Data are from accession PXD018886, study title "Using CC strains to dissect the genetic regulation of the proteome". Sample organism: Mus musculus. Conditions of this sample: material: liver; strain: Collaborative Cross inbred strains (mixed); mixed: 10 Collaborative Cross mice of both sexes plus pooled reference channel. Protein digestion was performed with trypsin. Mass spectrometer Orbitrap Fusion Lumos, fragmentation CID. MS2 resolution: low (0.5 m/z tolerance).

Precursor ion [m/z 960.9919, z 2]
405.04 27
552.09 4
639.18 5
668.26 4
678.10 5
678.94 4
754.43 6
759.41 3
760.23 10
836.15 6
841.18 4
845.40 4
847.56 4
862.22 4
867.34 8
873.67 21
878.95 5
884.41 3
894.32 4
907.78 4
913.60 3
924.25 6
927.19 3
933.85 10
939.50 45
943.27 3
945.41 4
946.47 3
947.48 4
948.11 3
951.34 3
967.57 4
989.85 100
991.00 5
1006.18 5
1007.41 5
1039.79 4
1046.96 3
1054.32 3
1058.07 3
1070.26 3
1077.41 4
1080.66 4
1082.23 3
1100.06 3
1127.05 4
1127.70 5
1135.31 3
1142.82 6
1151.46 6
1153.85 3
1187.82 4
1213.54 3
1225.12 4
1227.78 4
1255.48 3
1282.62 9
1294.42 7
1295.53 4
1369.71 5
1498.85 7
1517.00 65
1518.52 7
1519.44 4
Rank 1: (+229.16)-SPQVILVNMASFPEC(+57.02), probability 0.65 / something unlisted, probability 0.35
Precursor neutral mass: 1919.969 Da
Annotated peaks:
- 405.04: y3
- 552.09: y4
- 639.18: y5
- 754.43: b5
- 841.18: y7
- 867.34: b6
- 1054.32: y9
- 1080.66: b8
- 1282.62: b10
- 1369.71: b11
- 1498.85: b12-H2O
- 1517.00: b12